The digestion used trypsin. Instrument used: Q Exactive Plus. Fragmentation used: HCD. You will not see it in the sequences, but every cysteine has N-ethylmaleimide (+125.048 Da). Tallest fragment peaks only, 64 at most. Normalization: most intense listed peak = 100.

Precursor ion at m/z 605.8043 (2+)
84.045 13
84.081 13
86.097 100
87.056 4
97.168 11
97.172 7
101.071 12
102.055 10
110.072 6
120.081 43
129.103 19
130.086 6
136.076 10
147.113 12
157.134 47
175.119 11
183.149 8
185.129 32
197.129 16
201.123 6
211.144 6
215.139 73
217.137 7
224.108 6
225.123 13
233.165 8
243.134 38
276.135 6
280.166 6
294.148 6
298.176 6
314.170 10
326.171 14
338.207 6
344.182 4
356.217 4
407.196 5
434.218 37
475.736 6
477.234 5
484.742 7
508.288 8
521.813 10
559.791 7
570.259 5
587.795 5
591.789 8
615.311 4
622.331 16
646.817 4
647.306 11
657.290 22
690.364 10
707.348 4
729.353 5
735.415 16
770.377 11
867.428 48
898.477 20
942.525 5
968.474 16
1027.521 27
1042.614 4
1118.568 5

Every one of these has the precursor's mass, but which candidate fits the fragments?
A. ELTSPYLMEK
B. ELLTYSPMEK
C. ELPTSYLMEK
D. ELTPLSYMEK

(D)
Matches among the b and y ions: 8 for A, 7 for B, 6 for C and 11 for D.

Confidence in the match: 99%
Ion assignments: imm(L/I) 86.097; a2 215.139; y7 867.428; b2 243.134; y7²⁺ 434.218; y5 657.290; y1-H2O 129.103; y8 968.474; b3-H2O 326.171; b2-H2O 225.123; imm(K-NH3) 84.081; imm(E-H2O) 84.045; y1 147.113; y6 770.377; a1 102.055; imm(Y) 136.076; PL-CO internal 183.149; y8²⁺ 484.742; y1-NH3 130.086; PL internal 211.144; PLS-H2O internal 280.166; y8-H2O²⁺ 475.736; PLS internal 298.176; LS internal 201.123; y4 570.259; y3 407.196; b3 344.182
Likely co-fragmented peptide: AIEYLNGYLR, 2+, precursor 606.32. Ions: y1 175.119; b2 185.129; b3 314.170; b4 477.234; y4 508.288; y5 622.331; y6 735.415; y7 898.477; y8 1027.521